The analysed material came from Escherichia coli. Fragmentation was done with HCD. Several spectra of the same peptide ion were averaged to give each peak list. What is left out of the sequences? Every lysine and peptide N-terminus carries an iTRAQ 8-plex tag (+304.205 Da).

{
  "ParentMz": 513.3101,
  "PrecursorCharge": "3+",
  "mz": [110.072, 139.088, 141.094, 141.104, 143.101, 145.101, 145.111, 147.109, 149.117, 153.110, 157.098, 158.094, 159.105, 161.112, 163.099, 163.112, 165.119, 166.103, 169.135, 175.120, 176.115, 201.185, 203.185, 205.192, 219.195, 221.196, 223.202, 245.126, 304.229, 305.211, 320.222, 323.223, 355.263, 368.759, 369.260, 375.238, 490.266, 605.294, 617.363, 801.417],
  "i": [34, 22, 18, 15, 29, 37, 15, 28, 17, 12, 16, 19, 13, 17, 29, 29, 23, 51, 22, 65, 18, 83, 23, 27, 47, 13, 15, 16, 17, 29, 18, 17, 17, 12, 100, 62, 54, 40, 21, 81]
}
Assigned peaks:
- 175.120: y1
- 375.238: y3
- 490.266: y4
- 605.294: y5
- 801.417: y7
- 369.260: b1^2
- 158.094: y1-NH3
- 245.126: y2-NH3
- 305.211: tag ion
Shortlist: {"KPVN(+0.98)DLSR": "99%"}
Modifications: deamidation on N4; Calculated monoisotopic mass: 1536.9085 Da; Matched intensity: 38%; Cleavages seen: 5 of 7; Protein: Phosphate acetyltransferase (pta, P0A9M8); Protein positions: 685-692; Species: Escherichia coli